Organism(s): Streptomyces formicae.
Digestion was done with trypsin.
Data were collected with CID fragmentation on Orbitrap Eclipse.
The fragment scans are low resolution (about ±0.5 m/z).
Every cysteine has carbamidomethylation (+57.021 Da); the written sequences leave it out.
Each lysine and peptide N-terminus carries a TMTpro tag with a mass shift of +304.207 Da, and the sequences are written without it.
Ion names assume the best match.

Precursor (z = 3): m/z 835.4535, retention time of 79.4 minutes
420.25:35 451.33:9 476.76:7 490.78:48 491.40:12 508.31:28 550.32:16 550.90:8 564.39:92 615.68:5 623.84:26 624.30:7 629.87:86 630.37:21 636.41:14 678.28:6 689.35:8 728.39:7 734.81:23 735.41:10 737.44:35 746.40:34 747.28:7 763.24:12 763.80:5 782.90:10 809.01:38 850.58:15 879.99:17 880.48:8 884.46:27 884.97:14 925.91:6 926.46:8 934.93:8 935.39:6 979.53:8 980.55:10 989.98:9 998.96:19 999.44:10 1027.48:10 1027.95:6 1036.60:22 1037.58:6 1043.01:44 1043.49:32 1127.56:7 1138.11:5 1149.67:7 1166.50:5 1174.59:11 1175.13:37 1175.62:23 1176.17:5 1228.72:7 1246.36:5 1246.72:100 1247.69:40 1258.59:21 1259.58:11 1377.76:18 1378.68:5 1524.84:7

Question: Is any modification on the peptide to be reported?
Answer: Nope.

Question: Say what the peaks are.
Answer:
- 451.33: y1+
- 508.31: y2+
- 636.41: y3+
- 737.44: y4+
- 850.58: y5+
- 979.53: y6+
- 1036.60: y7+
- 1149.67: y8+
- 1246.72: y9+
- 623.84: y9++
- 1377.76: y10+
- 689.35: y10++
- 1524.84: y11+
- 879.99: y13++
- 1043.01: y17++
- 420.25: b1+
- 746.40: b5+
- 980.55: b7+
- 490.78: b7++
- 1127.56: b8+
- 564.39: b8++
- 1258.59: b9+
- 629.87: b9++
- 678.28: b10++
- 734.81: b11++
- 884.46: b14++
- 934.93: b15++
- 998.96: b16++
- 1027.48: b17++
- 1228.72: y9-H2O+
- 728.39: b5-H2O+
- 925.91: b15-H2O++
- 989.98: b16-H2O++
- 763.24: y11++ or b12++
- 747.28: b5+ isotope
- 1037.58: y7+ isotope
- 1247.69: y9+ isotope
- 1259.58: b9+ isotope
- 1378.68: y10+ isotope

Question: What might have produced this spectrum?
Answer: DPASAPHFMPIGELTQGK (confidence 0.99)

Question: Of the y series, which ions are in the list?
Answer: y1, y2, y3, y4, y5, y6, y7, y8, y9, y10, y11, y13 and y17.

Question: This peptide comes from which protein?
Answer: Antibiotic biosynthesis monooxygenase domain protein (KY5_6673, A0A291QJ06), residues 77 to 94.

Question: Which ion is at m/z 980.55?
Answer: m/z 980.55 = b7+; the first 7 residues (DPASAPH), charge 1+.